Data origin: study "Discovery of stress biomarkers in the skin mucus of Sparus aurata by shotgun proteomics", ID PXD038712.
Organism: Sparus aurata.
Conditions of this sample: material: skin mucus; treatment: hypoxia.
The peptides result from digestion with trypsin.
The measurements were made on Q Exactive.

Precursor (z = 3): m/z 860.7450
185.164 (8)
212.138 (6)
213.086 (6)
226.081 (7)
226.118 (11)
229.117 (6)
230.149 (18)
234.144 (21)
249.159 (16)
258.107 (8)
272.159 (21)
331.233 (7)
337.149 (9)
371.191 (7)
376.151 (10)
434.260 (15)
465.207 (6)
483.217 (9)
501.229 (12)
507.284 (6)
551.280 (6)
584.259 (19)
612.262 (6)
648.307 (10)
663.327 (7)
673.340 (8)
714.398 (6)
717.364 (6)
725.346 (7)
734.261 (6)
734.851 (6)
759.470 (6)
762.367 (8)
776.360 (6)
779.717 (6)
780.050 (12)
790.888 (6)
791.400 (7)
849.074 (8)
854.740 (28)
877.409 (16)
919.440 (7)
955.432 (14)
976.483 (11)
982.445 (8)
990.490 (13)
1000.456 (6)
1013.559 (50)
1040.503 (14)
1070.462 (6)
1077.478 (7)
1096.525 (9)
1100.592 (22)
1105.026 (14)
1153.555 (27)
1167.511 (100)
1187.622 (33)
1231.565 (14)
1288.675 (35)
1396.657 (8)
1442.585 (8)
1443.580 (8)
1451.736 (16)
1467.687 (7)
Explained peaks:
234.144 → y2+ +SK
434.260 → y4+ +SL
663.327 → y6+ +ND
955.432 → y8+ +YE
1070.462 → y9+ +D
1167.511 → y10+ +P
584.259 → y10++
648.307 → y11++ +K
1396.657 → y12+ +T
1467.687 → y13+ +A
790.888 → y14++ +L
919.440 → y16++ +QE
1040.503 → y18++ +EL
1105.026 → y19++ +E
779.717 → y20+++ +K
501.229 → b4+
1000.456 → b8+
226.081 → b2-H2O+
483.217 → b4-H2O+
612.262 → b5-H2O+
725.346 → b6-H2O+
982.445 → b8-H2O+
854.740 → p-H2O+++
212.138 → int(TK-H2O)
213.086 → int(PD)
230.149 → int(TK)
258.107 → int(QE)
371.191 → int(ELQ)
376.151 → int(PDY)
734.261 → int(PDYEND)
780.050 → y20+++ M+1
Possible sequences:
1. ENKEELQELATKPDYENDSLSK 99%
Modifications: none
Elemental formula: C109H174N28O44
Monoisotopic mass: 2579.2239 Da
Explained intensity: 49%
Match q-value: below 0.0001
Protein match: RNA helicase (IFIH1, A0A671XWD1)
Residues: 643-664
Organism: Sparus aurata